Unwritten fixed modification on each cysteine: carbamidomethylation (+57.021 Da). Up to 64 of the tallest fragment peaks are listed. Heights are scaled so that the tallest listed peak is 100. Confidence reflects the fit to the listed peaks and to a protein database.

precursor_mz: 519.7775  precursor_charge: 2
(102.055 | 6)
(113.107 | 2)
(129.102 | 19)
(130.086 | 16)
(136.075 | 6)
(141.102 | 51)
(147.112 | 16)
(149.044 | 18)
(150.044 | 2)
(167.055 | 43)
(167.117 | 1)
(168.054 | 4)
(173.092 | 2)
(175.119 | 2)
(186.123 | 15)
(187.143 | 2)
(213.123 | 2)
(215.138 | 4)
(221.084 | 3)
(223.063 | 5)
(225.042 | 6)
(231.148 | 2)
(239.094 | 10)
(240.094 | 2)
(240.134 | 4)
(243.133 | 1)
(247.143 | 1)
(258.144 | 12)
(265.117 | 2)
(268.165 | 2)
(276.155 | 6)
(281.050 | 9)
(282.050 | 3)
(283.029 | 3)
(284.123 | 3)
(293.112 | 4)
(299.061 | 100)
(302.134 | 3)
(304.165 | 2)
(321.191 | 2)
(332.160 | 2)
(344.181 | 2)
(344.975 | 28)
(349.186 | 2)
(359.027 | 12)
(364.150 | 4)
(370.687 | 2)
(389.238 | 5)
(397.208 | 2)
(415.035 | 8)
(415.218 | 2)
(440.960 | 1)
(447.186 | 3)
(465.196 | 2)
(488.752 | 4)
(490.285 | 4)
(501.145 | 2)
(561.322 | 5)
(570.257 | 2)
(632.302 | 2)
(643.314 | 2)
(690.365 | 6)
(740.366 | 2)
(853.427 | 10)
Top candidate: KGYMVRER
Certainty: 90%
Mods: none
Formula: C44H75N15O12S
Calculated monoisotopic mass: 1037.5440 Da
Precursor error: -3.5 ppm
Backbone bonds with an ion: 4 of 7
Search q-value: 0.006
Order not fixed by the main ion series: K1-G2, M4-R6
Annotated peaks:
m/z 102.055: immonium E
m/z 136.075: immonium Y
m/z 175.119: y(1)
m/z 186.123: b(2)
m/z 304.165: y(2)
m/z 321.191: a(3)
m/z 332.160: b(3)-NH3
m/z 349.186: b(3)
m/z 690.365: y(5)
m/z 853.427: y(6)

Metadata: Cleaved with trypsin.